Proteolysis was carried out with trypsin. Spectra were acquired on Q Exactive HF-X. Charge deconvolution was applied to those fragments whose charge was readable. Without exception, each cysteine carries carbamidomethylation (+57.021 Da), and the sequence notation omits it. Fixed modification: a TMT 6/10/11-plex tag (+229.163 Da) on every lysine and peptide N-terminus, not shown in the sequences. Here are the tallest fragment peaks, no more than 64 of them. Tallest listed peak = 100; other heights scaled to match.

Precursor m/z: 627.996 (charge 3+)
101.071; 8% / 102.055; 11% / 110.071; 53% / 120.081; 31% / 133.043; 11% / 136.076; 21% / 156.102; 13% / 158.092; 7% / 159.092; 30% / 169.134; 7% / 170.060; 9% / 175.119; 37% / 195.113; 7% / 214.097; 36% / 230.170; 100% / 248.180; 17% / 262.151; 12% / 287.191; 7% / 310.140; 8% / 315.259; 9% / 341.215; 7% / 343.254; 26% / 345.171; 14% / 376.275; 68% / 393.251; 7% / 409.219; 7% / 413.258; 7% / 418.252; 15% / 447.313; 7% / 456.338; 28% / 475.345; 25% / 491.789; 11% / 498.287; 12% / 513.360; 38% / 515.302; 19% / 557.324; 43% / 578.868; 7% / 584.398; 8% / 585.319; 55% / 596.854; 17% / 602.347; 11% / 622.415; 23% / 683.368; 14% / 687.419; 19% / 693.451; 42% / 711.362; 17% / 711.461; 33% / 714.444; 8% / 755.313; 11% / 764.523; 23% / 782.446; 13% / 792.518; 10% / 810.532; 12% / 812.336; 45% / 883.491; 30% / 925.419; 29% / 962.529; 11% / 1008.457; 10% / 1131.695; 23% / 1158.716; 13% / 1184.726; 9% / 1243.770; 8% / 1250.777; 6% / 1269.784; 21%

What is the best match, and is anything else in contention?
LLGPTVM(+15.99)LGGCEFSR
Conf.: 99%
Alternatives: none

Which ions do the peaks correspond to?
102.055 (imm E), 120.081 (imm F), 133.043 (imm C(cam)), 158.092 (y1-17), 175.119 (y1), 230.170 (intact tag), 262.151 (y2), 315.259 (a1), 343.254 (b1), 409.219 (y3), 456.338 (b2), 513.360 (b3), 693.451 (b5-18), 711.461 (b5), 755.313 (y6), 792.518 (b6-18), 810.532 (b6), 812.336 (y7), 925.419 (y8), 1008.457 (y9-64)

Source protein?
Protein KRI1 homolog (KRI1, Q8N9T8), residues 657 to 671.

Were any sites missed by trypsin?
There are none.

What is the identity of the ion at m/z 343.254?
m/z 343.254 is b1: the first residue (L), charge 1+.

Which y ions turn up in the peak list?
y1, y2, y3, y6, y7 and y8.